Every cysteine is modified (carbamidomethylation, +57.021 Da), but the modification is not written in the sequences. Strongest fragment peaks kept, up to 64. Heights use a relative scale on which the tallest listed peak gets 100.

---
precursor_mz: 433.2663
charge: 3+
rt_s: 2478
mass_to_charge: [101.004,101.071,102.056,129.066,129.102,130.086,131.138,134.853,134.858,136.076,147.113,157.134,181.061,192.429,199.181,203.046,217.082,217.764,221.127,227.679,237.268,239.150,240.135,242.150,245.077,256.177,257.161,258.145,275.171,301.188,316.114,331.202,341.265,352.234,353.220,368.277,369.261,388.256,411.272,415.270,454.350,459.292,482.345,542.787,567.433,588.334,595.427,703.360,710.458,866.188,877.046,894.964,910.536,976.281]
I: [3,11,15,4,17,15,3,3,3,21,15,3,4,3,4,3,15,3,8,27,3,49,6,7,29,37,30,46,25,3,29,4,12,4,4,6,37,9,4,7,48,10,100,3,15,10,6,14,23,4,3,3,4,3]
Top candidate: VRLLIDEAIQK
Certainty: near certain, 99%
Could also be: none found
Mods: none; Molecular formula: C58H104N16O17; Theoretical neutral mass: 1296.7765 Da; Protein match: Serine--tRNA ligase, cytoplasmic (Sars1, P26638); Protein positions: 106-116; Taxon: Mus musculus; Measured neutral mass: 1296.777 Da; Order not shown by the fragments: V1-R2
Peak assignments: 101.071 = imm. Q | 102.056 = imm. E | 129.102 = y1-H2O | 130.086 = y1-NH3 | 147.113 = y1 | 217.082 = int DE-CO | 239.150 = b2-NH3 | 242.150 = int IQ | 245.077 = int DE | 256.177 = b2 | 257.161 = y2-H2O | 258.145 = y2-NH3 | 275.171 = y2 | 316.114 = int DEA | 341.265 = a3 | 352.234 = b3-NH3 | 369.261 = b3 | 388.256 = y3 | 454.350 = a4 | 459.292 = y4 | 482.345 = b4 | 567.433 = a5 | 588.334 = y5 | 595.427 = b5 | 703.360 = y6 | 710.458 = b6 | 910.536 = b8

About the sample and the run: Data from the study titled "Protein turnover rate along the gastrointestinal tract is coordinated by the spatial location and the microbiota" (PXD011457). Source organism: Mus musculus. Recorded for this sample: treatment: germ-free. Cleavage enzyme: trypsin. Fragmentation was carried out by HCD.